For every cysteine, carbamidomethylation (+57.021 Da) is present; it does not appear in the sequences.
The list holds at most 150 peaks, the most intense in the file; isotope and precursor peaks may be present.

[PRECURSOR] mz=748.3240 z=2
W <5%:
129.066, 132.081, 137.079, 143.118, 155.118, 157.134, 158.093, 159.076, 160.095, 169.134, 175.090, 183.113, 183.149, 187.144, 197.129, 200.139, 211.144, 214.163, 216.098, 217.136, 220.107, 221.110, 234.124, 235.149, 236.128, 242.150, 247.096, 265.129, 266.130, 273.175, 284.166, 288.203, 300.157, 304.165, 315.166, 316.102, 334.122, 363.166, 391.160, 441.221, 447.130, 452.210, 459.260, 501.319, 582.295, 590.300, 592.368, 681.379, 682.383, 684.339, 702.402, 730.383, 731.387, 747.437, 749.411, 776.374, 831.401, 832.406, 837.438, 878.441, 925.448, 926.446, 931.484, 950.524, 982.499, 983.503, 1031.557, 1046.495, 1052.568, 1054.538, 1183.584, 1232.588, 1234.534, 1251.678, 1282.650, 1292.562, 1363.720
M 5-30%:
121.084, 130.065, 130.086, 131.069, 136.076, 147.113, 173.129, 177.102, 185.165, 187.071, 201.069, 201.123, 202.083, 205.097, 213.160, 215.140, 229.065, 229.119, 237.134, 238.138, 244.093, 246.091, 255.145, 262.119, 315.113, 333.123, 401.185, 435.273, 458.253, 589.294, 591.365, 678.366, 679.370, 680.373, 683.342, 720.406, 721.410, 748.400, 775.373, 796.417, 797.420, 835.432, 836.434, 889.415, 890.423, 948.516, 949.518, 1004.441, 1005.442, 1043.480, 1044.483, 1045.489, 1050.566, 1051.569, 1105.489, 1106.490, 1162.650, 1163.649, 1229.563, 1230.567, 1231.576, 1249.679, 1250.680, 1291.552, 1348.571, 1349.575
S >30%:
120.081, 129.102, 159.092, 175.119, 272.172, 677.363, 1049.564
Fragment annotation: 175.12 is y1; 272.17 is y2; 458.25 is y3; 589.29 is y4; 775.37 is y5; 889.42 is y6; 1004.44 is y7; 1105.49 is y8; 1234.53 is y9; 1291.55 is y10; 1348.57 is y11; 205.10 is b2; 262.12 is b3; 391.16 is b4; 158.09 is y1-NH3; 255.15 is y2-NH3; 441.22 is y3-NH3; 177.10 is a2; 234.12 is a3; 363.17 is a4; 244.09 is int GGE; 120.08 is imm F; 159.09 is imm W; 121.08 is imm F 13C; 160.10 is imm W 13C; 273.18 is y2 13C; 459.26 is y3 13C; 590.30 is y4 13C; 776.37 is y5 13C; 890.42 is y6 13C; 1005.44 is y7 13C; 1106.49 is y8 13C; 1292.56 is y10 13C; 1349.58 is y11 13C
Best hit: FGGETDNWMWPR
Est. probability: 99%
Intensity explained: 33%

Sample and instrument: Protease: trypsin. Fragmentation: HCD; instrument: Q Exactive HF.